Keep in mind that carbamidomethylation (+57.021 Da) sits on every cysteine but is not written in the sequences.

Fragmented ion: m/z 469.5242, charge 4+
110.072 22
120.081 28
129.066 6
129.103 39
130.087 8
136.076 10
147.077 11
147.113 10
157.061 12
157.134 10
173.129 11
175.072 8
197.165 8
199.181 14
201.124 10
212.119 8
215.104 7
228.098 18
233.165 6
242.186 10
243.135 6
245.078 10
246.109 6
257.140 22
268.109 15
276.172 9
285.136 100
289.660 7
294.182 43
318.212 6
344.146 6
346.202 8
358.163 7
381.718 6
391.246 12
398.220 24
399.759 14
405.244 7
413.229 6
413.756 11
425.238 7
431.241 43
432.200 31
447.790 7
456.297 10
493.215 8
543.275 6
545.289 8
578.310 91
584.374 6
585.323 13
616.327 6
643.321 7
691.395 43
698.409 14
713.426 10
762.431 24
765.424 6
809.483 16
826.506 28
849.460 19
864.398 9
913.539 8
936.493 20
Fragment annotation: 147.11 -> y1; 294.18 -> y2; 431.24 -> y3; 578.31 -> y4; 289.66 -> y4(2+); 691.40 -> y5; 346.20 -> y5(2+); 762.43 -> y6; 381.72 -> y6(2+); 849.46 -> y7; 425.24 -> y7(2+); 936.49 -> y8; 242.19 -> b2; 584.37 -> b5; 713.43 -> b6; 826.51 -> b7; 413.76 -> b7(2+); 276.17 -> b7(3+); 129.10 -> y1-H2O; 130.09 -> y1-NH3; 413.23 -> y3-H2O; 809.48 -> b7-NH3; 405.24 -> b7-NH3(2+); 147.08 -> internal SS-CO; 157.06 -> internal SS-H2O; 173.13 -> internal IS-CO; 175.07 -> internal SS; 201.12 -> internal IS; 215.10 -> internal VD; 228.10 -> internal SSA-H2O; 243.14 -> internal EL; 245.08 -> internal DE; 246.11 -> internal SSA; 257.14 -> internal FH-CO; 285.14 -> internal FH; 344.15 -> internal VDE; 358.16 -> internal DEL; 398.22 -> internal IFH; 545.29 -> internal IFHF; 110.07 -> immonium H; 120.08 -> immonium F
Proposed peptides: {"KLKVDELISSAIFHFK": "high"}
Modifications: none
Theoretical neutral mass: 1874.0666 Da
Precursor mass error: +0.6 ppm
Matched intensity: 77%
Protein's organism: Homo sapiens
Observed mass: 1874.068 Da

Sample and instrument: Organism: Homo sapiens. Fragmentation type: HCD.